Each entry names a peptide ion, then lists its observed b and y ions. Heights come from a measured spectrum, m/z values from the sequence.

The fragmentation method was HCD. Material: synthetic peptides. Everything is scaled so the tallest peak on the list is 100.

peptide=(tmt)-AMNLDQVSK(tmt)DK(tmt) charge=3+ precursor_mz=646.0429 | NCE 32
(301.207 17) = b1
(376.276 56) = y1
(424.784 5) = y3^2
(432.248 9) = b2
(468.300 20) = y4^2
(491.303 11) = y2
(517.834 9) = y5^2
(546.291 13) = b3
(581.863 100) = y6^2
(639.377 16) = y7^2
(659.375 11) = b4
(695.919 9) = y8^2
(723.413 11) = b9^2
(752.940 19) = y9^2
(774.402 67) = b5
(780.926 68) = b10^2
(818.461 28) = y10^2
(902.460 14) = b6
(935.593 14) = y4
(1001.529 8) = b7
(1034.661 4) = y5
(1277.747 2) = y7

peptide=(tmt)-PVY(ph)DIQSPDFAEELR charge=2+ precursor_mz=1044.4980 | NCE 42
(175.119 75) = y1
(288.203 68) = y2
(327.223 9) = b1
(417.246 26) = y3
(426.291 39) = b2
(532.256 4) = y9^2
(546.288 9) = y4
(617.325 12) = y5
(669.321 14) = b3
(764.394 100) = y6
(784.348 85) = b4
(879.421 7) = y7
(897.432 23) = b5
(976.473 21) = y8
(1025.491 13) = b6
(1063.505 12) = y9
(1112.523 4) = b7
(1191.564 8) = y10
(1304.648 33) = y11
(1419.675 7) = y12

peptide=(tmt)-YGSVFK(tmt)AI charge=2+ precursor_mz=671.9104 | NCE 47
(132.102 2) = y1
(393.234 38) = b1
(450.255 35) = b2
(537.287 100) = b3
(560.397 22) = y3
(570.845 6) = b6^2
(636.355 44) = b4
(707.465 16) = y4
(783.424 19) = b5
(806.534 3) = y5
(950.587 5) = y7

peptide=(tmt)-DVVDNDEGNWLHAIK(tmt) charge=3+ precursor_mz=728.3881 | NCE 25
(345.197 7) = b1
(349.232 81) = y4^2
(376.276 38) = y1
(405.774 18) = y5^2
(444.266 6) = b2
(489.360 57) = y2
(498.813 12) = y6^2
(543.334 12) = b3
(555.835 4) = y7^2
(560.397 79) = y3
(584.345 16) = y8^2
(648.867 25) = y9^2
(658.361 20) = b4
(697.456 100) = y4
(706.380 1) = y10^2
(763.402 16) = y11^2
(772.404 5) = b5
(810.540 18) = y5
(812.384 42) = b12^2
(820.915 3) = y12^2
(847.902 29) = b13^2
(870.449 3) = y13^2
(887.431 24) = b6
(904.444 11) = b14^2
(919.984 3) = y14^2
(996.619 3) = y6
(1016.473 12) = b7
(1073.495 6) = b8
(1187.538 32) = b9
(1373.617 10) = b10
(1486.701 15) = b11

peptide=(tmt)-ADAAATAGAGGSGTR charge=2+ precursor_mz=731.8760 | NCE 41
(175.119 32) = y1
(276.167 4) = y2
(301.207 25) = b1
(333.188 6) = y3
(416.234 100) = b2
(420.220 5) = y4
(477.242 5) = y5
(487.271 37) = b3
(534.263 7) = y6
(558.308 43) = b4
(605.300 5) = y7
(629.346 36) = b5
(662.322 15) = y8
(730.393 22) = b6
(733.359 17) = y9
(801.430 11) = b7
(834.406 17) = y10
(858.452 19) = b8
(905.444 21) = y11
(929.489 9) = b9
(976.481 19) = y12
(986.510 6) = b10
(1043.532 4) = b11
(1047.518 67) = y13
(1130.564 2) = b12
(1162.545 20) = y14
(1187.585 1) = b13
(1288.633 8) = b14

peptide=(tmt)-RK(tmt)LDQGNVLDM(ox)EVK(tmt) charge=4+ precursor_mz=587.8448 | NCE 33
(324.552 5) = b4^3
(376.215 5) = y4^2
(376.276 100) = y1
(424.259 17) = b7^3
(457.282 24) = b8^3
(475.344 64) = y2
(486.324 36) = b4^2
(494.977 10) = b9^3
(533.319 77) = b10^3
(578.864 2) = b6^2
(582.331 22) = b11^3
(604.387 38) = y3
(625.337 14) = y9^2
(635.885 58) = b7^2
(685.419 53) = b8^2
(741.961 29) = b9^2
(751.422 6) = y4
(799.475 70) = b10^2
(866.449 12) = y5
(872.993 8) = b11^2
(937.514 9) = b12^2
(971.640 2) = b4

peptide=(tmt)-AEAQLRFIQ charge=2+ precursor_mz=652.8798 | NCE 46
(147.076 4) = y1
(260.160 2) = y2
(301.207 22) = b1
(430.250 56) = b2
(449.769 9) = b6^2
(501.287 64) = b3
(563.330 7) = y4
(629.346 100) = b4
(676.414 5) = y5
(742.430 20) = b5
(804.473 4) = y6
(875.510 17) = y7
(1004.552 5) = y8

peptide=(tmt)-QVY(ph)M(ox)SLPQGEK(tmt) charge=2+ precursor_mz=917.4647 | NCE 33
(358.229 46) = b1
(376.276 51) = y1
(457.297 27) = b2
(505.318 7) = y2
(562.340 22) = y3
(690.398 4) = y4
(700.327 11) = b3
(787.451 100) = y5
(847.362 5) = b4
(900.535 9) = y6
(934.394 6) = b5
(987.567 10) = y7
(1047.478 17) = b6
(1272.590 3) = b8
(1329.611 2) = b9
(1377.632 4) = y9
(1458.654 4) = b10
(1476.701 6) = y10

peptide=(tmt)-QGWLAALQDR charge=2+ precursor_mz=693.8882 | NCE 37
(175.119 100) = y1
(290.146 7) = y2
(358.229 43) = b1
(393.727 5) = y7^2
(415.250 24) = b2
(418.204 7) = y3
(515.277 1) = y9^2
(531.289 7) = y4
(601.330 41) = b3
(602.326 23) = y5
(673.363 21) = y6
(714.414 43) = b4
(785.451 50) = b5
(786.447 37) = y7
(856.488 55) = b6
(969.572 18) = b7
(972.526 11) = y8
(1029.548 50) = y9
(1097.630 5) = b8
(1212.657 24) = b9

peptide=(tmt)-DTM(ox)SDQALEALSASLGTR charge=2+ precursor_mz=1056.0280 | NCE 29
(175.119 35) = y1
(333.188 14) = y3
(345.197 67) = b1
(446.245 27) = b2
(533.304 17) = y5
(593.280 13) = b3
(604.341 17) = y6
(680.312 5) = b4
(691.373 29) = y7
(795.339 46) = b5
(804.457 19) = y8
(875.495 63) = y9
(923.398 8) = b6
(994.435 16) = b7
(1004.537 37) = y10
(1107.519 13) = b8
(1117.621 31) = y11
(1188.658 26) = y12
(1236.562 22) = b9
(1307.599 15) = b10
(1316.717 100) = y13
(1420.683 13) = b11
(1431.744 16) = y14
(1518.776 21) = y15
(1665.811 7) = y16

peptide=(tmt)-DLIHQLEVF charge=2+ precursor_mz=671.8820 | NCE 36
(166.086 3) = y1
(265.155 2) = y2
(345.197 5) = b1
(354.716 29) = b4^2
(418.745 100) = b5^2
(458.281 18) = b2
(475.287 23) = b6^2
(539.808 32) = b7^2
(571.365 59) = b3
(589.343 2) = b8^2
(708.424 43) = b4
(836.483 6) = b5
(949.567 1) = b6
(1078.609 1) = b7

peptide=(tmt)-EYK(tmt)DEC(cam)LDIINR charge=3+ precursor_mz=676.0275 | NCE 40
(175.119 35) = y1
(289.162 8) = y2
(359.213 18) = b1
(402.246 8) = y3
(440.271 5) = b3^2
(497.784 27) = b4^2
(515.330 60) = y4
(522.276 5) = b2
(562.305 17) = b5^2
(630.357 7) = y5
(642.321 16) = b6^2
(698.863 6) = b7^2
(743.441 7) = y6
(752.903 4) = y10^2
(756.376 100) = b8^2
(812.918 7) = b9^2
(834.435 7) = y11^2
(869.460 2) = b10^2
(903.472 10) = y7
(994.561 2) = b4
(1032.514 19) = y8
(1147.541 6) = y9
(1511.745 4) = b8